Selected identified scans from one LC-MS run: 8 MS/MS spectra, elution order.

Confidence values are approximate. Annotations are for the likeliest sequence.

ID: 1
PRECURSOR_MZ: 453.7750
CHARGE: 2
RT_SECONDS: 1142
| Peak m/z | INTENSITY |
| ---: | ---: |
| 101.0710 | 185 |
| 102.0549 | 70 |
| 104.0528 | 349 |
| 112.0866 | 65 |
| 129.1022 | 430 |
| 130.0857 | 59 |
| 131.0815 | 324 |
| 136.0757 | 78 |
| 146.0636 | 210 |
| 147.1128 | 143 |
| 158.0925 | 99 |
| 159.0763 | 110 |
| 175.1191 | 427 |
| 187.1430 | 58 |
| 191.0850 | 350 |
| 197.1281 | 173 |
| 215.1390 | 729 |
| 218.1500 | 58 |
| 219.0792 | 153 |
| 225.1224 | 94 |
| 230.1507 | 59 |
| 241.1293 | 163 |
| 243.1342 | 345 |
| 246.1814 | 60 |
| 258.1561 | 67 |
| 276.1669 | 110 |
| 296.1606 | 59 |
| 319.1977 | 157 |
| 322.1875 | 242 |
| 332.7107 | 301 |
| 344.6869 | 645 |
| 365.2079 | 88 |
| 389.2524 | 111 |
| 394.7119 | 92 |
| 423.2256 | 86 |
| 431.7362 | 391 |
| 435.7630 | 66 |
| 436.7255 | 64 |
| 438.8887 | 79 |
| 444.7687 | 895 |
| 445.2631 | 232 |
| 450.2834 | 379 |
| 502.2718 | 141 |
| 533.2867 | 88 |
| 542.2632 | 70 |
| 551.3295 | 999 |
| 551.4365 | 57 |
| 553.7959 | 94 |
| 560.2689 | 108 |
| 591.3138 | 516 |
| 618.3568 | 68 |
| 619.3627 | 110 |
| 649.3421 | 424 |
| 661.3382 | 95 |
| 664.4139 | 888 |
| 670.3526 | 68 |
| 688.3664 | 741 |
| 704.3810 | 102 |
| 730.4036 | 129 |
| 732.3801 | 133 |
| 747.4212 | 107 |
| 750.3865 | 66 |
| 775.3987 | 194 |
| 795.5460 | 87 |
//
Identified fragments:
y4	551.3295
parent-H2O 2+	444.7687
y5	664.4139
a2	215.1390
y1	175.1191
y3	450.2834
b2	243.1342
y5 2+	332.7107
y2	322.1875
parent-NH3 2+	445.2631
y6 2+	389.2524
y4 2+	276.1669
y1-NH3	158.0925
b2-H2O	225.1224
a1	102.0549
imm. R-NH3	112.0866
internal TK	230.1507
Shortlist:
#1 ELLTKFR (99%)
Probably mixed in: MSPPAFEK, charge 2, m/z 453.72; its peaks: y1 147.1128, b2 219.0792, y3 423.2256, y5 591.3138, y6 688.3664, y7 775.3987

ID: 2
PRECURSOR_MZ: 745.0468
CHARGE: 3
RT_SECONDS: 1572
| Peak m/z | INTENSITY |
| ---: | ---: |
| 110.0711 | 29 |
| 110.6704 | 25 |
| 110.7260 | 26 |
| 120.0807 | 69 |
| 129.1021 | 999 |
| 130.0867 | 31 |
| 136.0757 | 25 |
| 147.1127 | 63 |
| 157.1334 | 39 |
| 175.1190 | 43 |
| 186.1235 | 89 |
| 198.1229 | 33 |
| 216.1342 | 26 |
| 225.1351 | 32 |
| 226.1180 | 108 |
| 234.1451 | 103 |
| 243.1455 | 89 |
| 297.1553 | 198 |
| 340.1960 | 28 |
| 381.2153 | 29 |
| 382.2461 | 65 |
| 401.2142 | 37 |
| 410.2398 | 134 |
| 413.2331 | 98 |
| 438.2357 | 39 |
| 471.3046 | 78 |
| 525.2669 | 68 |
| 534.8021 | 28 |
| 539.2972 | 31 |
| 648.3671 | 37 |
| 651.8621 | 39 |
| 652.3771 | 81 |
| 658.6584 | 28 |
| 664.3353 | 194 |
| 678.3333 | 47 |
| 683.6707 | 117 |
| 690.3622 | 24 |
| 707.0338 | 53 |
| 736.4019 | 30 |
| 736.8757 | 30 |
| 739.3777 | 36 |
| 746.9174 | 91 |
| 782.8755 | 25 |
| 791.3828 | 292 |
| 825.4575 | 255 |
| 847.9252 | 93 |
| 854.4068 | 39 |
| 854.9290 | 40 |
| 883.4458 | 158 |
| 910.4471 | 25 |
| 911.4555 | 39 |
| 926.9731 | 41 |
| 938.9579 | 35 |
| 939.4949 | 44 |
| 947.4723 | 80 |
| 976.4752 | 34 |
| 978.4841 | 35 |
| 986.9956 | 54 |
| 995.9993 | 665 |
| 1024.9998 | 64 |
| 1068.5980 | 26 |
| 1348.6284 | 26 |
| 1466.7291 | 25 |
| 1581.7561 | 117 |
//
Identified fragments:
y1-H2O	129.1021
y18 2+	995.9993
y14 2+	791.3828
internal PQA	297.1553
y18 3+	664.3353
y16 2+	883.4458
internal PQAI	410.2398
y14	1581.7561
b3-NH3	226.1180
y2	234.1451
y15 2+	847.9252
internal GK	186.1235
b3	243.1455
b7	652.3771
y17 2+	947.4723
imm. F	120.0807
y5	525.2669
y1	147.1127
y18-H2O 2+	986.9956
y19 3+	707.0338
y12 2+	678.3333
b18 2+	926.9731
b16 2+	854.9290
y4	438.2357
parent-NH3 3+	739.3777
y17-NH3 2+	938.9579
b3-H2O	225.1351
y1-NH3	130.0867
b6	539.2972
y3	381.2153
b4	340.1960
y2-H2O	216.1342
y14-NH3 2+	782.8755
Shortlist:
#1 GGKPQAIPESERECLISGFSK (99%)

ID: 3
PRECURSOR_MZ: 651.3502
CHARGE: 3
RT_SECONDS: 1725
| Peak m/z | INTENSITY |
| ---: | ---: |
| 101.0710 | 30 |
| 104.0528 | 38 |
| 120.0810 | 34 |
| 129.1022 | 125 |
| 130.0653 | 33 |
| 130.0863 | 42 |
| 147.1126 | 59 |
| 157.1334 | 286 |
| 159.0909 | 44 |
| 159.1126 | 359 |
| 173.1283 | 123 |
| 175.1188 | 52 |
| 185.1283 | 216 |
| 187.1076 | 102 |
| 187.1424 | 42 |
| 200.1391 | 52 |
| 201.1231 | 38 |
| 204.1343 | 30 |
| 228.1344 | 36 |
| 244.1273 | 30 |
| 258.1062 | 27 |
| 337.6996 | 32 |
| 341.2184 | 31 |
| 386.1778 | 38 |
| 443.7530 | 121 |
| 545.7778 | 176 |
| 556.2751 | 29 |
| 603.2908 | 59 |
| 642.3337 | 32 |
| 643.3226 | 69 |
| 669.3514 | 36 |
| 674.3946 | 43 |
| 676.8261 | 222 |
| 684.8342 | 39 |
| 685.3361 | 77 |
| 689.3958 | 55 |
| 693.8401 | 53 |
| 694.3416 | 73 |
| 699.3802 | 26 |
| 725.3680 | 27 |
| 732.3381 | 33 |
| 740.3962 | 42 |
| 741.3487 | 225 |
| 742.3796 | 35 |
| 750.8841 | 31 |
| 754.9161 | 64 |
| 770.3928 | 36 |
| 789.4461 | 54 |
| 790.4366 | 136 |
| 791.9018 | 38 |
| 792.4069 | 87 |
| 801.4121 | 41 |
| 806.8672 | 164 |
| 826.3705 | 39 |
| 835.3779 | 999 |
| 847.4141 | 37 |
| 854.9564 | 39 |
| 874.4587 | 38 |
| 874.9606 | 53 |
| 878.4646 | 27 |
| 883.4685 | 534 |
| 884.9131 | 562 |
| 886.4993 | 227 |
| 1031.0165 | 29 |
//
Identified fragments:
y16 2+	883.4685
a2	159.1126
y14 2+	790.4366
y1-H2O	129.1022
b2	187.1076
y13 2+	754.9161
y1	147.1126
y12 2+	689.3958
y16-NH3 2+	874.9606
y1-NH3	130.0863
y15 2+	854.9564
y16-H2O 2+	874.4587
imm. M	104.0528
imm. F	120.0810
b3	244.1273
imm. Q	101.0710
internal GEA	258.1062
Shortlist:
#1 SVGEAMAIGRTFKESLQK (90%)
Probably mixed in: RNDKQQWTLDTLTLPSKQDLAK, charge 4, m/z 650.60; its peaks: b3 386.1778, b5 642.3337, b6 770.3928, y7 789.4461, y8 886.4993

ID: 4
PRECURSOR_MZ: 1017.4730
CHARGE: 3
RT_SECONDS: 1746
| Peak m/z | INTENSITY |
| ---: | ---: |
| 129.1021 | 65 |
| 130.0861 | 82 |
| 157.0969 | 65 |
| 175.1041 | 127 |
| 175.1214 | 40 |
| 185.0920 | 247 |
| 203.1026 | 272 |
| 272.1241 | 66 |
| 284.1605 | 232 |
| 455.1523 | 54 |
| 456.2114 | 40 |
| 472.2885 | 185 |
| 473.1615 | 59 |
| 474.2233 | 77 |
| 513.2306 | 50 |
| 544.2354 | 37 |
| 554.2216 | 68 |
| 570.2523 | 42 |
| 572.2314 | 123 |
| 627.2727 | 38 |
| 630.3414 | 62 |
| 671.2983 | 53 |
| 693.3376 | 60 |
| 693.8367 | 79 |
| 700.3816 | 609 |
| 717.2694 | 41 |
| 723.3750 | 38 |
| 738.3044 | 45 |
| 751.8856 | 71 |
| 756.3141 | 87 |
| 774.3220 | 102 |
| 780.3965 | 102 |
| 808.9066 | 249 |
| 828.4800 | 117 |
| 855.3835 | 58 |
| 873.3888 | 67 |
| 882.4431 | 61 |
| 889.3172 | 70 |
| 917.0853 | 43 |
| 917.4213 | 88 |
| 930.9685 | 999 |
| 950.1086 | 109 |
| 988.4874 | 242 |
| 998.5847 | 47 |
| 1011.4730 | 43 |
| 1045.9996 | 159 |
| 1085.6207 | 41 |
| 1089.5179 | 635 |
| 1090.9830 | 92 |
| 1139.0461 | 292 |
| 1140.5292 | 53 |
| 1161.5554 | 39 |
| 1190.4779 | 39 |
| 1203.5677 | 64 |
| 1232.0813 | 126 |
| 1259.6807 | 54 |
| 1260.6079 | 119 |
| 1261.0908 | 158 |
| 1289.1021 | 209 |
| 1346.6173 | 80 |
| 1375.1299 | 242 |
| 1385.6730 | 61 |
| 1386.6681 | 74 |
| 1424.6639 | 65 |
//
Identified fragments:
y19 2+	930.9685
y22 2+	1089.5179
y6	700.3816
y23 2+	1139.0461
b2	203.1026
y17 2+	808.9066
b2-H2O	185.0920
y20 2+	988.4874
y29 2+	1375.1299
b3-H2O	284.1605
y27 2+	1289.1021
y4	472.2885
y21 2+	1045.9996
y25 2+	1232.0813
y26 2+	1260.6079
y7	828.4800
y30 3+	950.1086
b9	774.3220
y16 2+	780.3965
y29 3+ 13C	917.4213
b9-H2O	756.3141
y28 2+	1346.6173
b5	474.2233
y15 2+	751.8856
b10	873.3888
internal VGD	272.1241
y30 2+	1424.6639
internal VG	157.0969
internal VG-CO	129.1021
y24 2+	1203.5677
y12 2+	630.3414
y18 2+	882.4431
b10-H2O	855.3835
y12	1259.6807
b6-H2O	513.2306
y9	998.5847
y29 3+	917.0853
parent-H2O 3+	1011.4730
b7-H2O	570.2523
y10	1085.6207
b5-H2O	456.2114
y1	175.1214
b13	1190.4779
b8-H2O	627.2727
y14 2+	723.3750
Shortlist:
#1 TTVGDGGGEVSDDPFGGGGESSSGLKPMPSIR (99%)

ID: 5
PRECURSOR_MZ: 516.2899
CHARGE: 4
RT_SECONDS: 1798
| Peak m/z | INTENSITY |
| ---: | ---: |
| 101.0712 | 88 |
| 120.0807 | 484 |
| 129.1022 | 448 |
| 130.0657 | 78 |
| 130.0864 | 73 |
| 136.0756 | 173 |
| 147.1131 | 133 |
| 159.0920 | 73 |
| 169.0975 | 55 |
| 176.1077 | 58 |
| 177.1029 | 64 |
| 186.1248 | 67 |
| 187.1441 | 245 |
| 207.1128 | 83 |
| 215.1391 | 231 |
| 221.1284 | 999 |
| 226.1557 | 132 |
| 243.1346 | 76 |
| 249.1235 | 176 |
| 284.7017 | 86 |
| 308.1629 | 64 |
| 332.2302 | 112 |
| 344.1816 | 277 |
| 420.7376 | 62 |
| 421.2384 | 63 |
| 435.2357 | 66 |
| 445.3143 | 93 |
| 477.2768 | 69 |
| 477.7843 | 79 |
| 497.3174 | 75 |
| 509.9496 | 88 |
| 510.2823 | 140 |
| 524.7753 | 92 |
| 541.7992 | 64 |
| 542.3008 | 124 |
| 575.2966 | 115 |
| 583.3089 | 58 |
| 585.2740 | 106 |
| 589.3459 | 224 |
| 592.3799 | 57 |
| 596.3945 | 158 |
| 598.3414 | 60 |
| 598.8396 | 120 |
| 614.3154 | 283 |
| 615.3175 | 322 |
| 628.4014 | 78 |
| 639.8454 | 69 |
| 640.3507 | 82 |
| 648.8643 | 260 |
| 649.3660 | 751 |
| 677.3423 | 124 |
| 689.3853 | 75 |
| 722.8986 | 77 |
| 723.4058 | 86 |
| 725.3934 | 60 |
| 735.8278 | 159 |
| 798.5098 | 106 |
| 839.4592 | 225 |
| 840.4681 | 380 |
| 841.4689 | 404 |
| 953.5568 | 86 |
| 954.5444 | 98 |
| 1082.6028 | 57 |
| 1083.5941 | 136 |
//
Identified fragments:
imm. F	120.0807
y5	589.3459
b5	596.3945
y12 2+	677.3423
y10 2+	575.2966
y9 2+	524.7753
b4	497.3174
Shortlist:
#1 INRIVIGFTTDDKPVFAR (90%)

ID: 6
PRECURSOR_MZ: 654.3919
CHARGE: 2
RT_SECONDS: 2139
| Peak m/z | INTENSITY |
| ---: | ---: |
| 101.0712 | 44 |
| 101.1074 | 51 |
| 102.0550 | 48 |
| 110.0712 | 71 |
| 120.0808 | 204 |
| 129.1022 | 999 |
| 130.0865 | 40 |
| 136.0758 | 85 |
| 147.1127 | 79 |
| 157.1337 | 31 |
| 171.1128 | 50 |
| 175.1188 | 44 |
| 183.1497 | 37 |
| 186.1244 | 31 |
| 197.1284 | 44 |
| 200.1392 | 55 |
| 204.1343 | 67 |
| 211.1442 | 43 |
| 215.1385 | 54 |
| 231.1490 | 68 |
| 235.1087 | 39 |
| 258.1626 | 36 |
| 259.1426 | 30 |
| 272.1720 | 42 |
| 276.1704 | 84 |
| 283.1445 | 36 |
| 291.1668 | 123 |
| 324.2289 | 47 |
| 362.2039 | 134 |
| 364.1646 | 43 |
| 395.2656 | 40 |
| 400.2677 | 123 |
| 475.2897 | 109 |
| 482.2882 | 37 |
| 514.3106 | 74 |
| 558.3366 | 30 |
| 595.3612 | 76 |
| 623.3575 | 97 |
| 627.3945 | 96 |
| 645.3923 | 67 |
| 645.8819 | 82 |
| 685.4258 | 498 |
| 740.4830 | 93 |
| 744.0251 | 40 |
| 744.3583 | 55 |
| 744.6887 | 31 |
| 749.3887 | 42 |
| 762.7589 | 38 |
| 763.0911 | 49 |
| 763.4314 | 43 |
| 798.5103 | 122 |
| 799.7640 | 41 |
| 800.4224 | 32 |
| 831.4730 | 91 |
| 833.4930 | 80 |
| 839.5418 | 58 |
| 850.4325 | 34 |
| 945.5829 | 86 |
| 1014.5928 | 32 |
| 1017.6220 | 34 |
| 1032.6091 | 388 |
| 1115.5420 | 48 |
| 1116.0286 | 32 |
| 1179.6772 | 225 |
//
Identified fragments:
y1-H2O	129.1022
y7	685.4258
y10	1032.6091
y11	1179.6772
imm. F	120.0808
y4	362.2039
y3	291.1668
y8	798.5103
y5	475.2897
b5	623.3575
y9	945.5829
b2	276.1704
parent-NH3 2+	645.8819
b7	833.4930
y1	147.1127
a5	595.3612
y2	204.1343
parent-H2O 2+	645.3923
a1	101.1074
internal LPI	324.2289
internal LP	211.1442
internal PIIA	395.2656
y1-NH3	130.0865
internal FS	235.1087
internal LP-CO	183.1497
b2-H2O	258.1626
b9	1017.6220
y10-H2O	1014.5928
y2-H2O	186.1244
b2-NH3	259.1426
Shortlist:
#1 KFSFLPIIASGK (99%)
Probably mixed in: VTEKDFVKVDGRHMTPMEEVVVLLNKPR, charge 5, m/z 654.15; its peaks: y1 175.1188, y2 272.1720, y3 400.2677, y4 514.3106, y5 627.3945, y6 740.4830, y7 839.5418

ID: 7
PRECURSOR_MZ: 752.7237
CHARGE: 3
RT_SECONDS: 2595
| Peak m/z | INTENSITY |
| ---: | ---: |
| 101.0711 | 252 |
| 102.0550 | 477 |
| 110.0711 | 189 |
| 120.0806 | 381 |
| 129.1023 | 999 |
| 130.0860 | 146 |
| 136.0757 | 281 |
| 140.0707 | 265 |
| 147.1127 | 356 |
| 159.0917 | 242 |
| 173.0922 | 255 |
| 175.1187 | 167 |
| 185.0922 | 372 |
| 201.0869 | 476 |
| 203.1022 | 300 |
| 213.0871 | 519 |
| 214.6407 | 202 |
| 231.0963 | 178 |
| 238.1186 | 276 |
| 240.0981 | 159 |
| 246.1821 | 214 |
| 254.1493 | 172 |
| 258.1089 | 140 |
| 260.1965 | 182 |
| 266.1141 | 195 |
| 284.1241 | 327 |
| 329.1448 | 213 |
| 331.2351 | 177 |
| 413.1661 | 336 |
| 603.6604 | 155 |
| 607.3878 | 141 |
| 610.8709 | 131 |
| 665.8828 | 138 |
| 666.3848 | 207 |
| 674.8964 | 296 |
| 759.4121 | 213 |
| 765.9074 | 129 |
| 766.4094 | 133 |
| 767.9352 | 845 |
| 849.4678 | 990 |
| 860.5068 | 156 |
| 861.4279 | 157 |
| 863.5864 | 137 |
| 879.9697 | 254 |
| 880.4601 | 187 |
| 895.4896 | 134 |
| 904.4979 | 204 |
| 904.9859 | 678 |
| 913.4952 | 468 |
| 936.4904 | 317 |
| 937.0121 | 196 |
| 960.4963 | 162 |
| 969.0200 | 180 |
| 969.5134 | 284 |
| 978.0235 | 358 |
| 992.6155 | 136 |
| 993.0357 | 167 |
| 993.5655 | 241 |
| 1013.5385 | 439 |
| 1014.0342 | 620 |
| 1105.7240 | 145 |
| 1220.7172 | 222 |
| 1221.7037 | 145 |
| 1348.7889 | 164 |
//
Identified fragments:
y1-H2O	129.1023
y13 2+	849.4678
y12 2+	767.9352
y14-NH3 2+	904.9859
y16 2+ 13C	1014.0342
b2-H2O	213.0871
a1	102.0550
internal AE	201.0869
y14 2+	913.4952
y16 2+	1013.5385
y15 2+	978.0235
y1	147.1127
b4-H2O	413.1661
b3-H2O	284.1241
a2	203.1022
y11 2+	674.8964
y15-NH3 2+	969.5134
imm. Y	136.0757
internal TA	173.0922
imm. Q	101.0711
imm. W	159.0917
y10	1220.7172
y12-NH3 2+	759.4121
internal AEQ	329.1448
y11-NH3 2+	666.3848
y14-H2O 2+	904.4979
y2	260.1965
y15-H2O 2+	969.0200
b2	231.0963
y3	331.2351
y11	1348.7889
internal EQ-H2O	240.0981
y1-NH3	130.0860
y5	607.3878
internal EQ	258.1089
y11-H2O 2+	665.8828
y7	863.5864
y8	992.6155
y10 2+	610.8709
Shortlist:
#1 ETAEQYWQDLEKKYLALK (99%)

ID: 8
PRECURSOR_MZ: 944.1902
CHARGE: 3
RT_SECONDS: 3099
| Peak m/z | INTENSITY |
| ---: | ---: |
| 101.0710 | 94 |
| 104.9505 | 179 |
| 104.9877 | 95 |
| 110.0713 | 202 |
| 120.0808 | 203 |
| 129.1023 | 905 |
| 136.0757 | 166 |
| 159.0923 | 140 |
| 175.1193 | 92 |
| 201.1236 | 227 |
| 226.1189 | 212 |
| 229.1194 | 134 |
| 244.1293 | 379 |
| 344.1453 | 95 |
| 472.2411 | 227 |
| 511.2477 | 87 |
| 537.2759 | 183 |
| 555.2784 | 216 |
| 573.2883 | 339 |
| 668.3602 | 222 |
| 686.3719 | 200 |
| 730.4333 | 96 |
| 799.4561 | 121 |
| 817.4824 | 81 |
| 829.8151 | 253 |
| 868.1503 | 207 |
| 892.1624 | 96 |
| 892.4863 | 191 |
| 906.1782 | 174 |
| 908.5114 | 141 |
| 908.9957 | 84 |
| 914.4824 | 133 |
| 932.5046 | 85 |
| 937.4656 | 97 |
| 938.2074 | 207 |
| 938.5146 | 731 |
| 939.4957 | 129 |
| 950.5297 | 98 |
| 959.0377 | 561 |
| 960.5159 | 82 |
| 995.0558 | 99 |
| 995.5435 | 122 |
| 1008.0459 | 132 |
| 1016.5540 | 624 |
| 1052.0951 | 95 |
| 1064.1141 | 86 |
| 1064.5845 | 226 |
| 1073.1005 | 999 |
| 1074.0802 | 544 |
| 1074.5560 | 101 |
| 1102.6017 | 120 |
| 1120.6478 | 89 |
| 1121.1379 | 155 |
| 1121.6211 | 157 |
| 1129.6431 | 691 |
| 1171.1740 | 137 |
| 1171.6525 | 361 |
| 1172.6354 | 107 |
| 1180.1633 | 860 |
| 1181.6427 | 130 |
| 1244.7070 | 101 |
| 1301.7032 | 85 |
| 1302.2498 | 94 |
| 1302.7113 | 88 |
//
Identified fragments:
y18 2+	1073.1005
y20 2+	1180.1633
parent-NH3 3+	938.5146
y19 2+	1129.6431
y17 2+	1016.5540
y16 2+	959.0377
internal DK	244.1293
y20-NH3 2+	1171.6525
b5	573.2883
a2	201.1236
b4	472.2411
y18-NH3 2+	1064.5845
b6-H2O	668.3602
b5-H2O	555.2784
y22 3+	868.1503
b6	686.3719
imm. Y	136.0757
y19-NH3 2+	1121.1379
y15 2+	908.5114
b2	229.1194
b8	914.4824
y17-NH3 2+	1008.0459
b7	799.4561
y16-NH3 2+	950.5297
y12 2+	730.4333
b3	344.1453
imm. Q	101.0710
y1	175.1193
y22 2+	1301.7032
Shortlist:
#1 DLDKTILDTNLEAAYEIARQLRLR (90%)

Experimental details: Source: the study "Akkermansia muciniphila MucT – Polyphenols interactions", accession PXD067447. The specimen is from Akkermansia muciniphila ATCC BAA-835. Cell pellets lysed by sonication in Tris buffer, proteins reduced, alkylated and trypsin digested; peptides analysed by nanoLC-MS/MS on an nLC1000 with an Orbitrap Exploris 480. Conditions of this sample: strain: MucT (ATCC BAA-835); material: cells; medium: basal medium; treatment: vehicle control; time: 21 h. Cleavage enzyme: trypsin. Run on Orbitrap Exploris 480, fragmented with HCD.